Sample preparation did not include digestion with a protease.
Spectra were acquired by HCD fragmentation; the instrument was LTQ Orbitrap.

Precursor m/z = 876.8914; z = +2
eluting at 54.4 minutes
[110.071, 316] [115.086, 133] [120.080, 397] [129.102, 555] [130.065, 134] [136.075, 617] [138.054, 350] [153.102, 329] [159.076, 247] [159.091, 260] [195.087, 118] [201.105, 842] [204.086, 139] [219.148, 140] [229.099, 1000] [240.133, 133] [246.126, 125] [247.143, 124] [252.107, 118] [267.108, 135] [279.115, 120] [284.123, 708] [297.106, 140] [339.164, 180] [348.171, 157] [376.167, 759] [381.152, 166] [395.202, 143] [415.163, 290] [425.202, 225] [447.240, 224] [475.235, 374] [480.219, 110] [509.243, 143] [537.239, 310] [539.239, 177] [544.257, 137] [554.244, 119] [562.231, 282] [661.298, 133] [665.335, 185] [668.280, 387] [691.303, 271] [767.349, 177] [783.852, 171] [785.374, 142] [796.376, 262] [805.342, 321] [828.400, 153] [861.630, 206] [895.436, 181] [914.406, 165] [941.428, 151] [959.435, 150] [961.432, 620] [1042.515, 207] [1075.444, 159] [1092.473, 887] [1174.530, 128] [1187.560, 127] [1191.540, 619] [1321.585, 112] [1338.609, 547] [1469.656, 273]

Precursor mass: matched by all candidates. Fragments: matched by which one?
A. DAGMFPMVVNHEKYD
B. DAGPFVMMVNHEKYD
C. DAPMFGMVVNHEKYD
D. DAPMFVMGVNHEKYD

It is D, DAPMFVMGVNHEKYD. Matched b and y ions stand at 6 for A, 6 for B, 12 for C and 15 for D.

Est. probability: 99%
Ions assigned: 110.071 -> immonium H, 120.080 -> immonium F, 136.075 -> immonium Y, 159.076 -> a_2, 201.105 -> internal-PM-CO, 219.148 -> internal-FV-CO, 229.099 -> internal-PM, 247.143 -> internal-FV, 252.107 -> internal-NH, 267.108 -> internal-HE, 279.115 -> internal-MF, 284.123 -> b_3, 297.106 -> y_2, 376.167 -> internal-PMF, 381.152 -> internal-NHE, 395.202 -> internal-HEK, 415.163 -> b_4, 425.202 -> y_3, 475.235 -> internal-PMFV, 480.219 -> internal-VNHE, 509.243 -> internal-NHEK, 554.244 -> y_4, 562.231 -> b_5, 661.298 -> b_6, 691.303 -> y_5, 783.852 -> y_13²⁺, 805.342 -> y_6, 961.432 -> y_8, 1075.444 -> y_9-NH3, 1092.473 -> y_9, 1191.540 -> y_10, 1321.585 -> y_11-NH3, 1338.609 -> y_11, 1469.656 -> y_12